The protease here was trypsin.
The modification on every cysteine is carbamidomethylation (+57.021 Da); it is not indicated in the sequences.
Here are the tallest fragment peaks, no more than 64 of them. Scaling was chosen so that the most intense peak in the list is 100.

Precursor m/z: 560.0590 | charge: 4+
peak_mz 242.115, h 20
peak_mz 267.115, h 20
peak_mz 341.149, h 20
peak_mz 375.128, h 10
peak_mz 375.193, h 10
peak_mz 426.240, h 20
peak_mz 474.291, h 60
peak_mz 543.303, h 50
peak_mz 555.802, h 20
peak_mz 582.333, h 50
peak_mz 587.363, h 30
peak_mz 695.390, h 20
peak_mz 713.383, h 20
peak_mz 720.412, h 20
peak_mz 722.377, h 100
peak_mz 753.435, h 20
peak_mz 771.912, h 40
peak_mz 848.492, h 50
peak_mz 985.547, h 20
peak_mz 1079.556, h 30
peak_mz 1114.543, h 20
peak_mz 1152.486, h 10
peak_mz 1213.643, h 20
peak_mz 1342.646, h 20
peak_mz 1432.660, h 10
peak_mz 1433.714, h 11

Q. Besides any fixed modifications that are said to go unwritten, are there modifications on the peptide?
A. No, there is none to report.

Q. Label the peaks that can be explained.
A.
EH internal: 267.115
GPEG internal: 341.149
y4: 474.291
precursor-17^4+: 555.802
b6: 582.333
y5: 587.363
b7: 695.390
y13-18^2+: 713.383
y13^2+: 722.377
y14^2+: 771.912
y8: 848.492
y9: 985.547
y10: 1114.543
y11: 1213.643
y12: 1342.646

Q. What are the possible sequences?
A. KIGPEGLVTEVEHGGFLGNRK (confident)

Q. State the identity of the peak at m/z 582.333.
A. The signal at m/z 582.333 corresponds to b6, namely the first 6 residues (KIGPEG), charge 1+.

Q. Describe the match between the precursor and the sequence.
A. The calculated value is m/z 560.0564, and the resulting error is +4.7 ppm.

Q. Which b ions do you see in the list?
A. b6 and b7.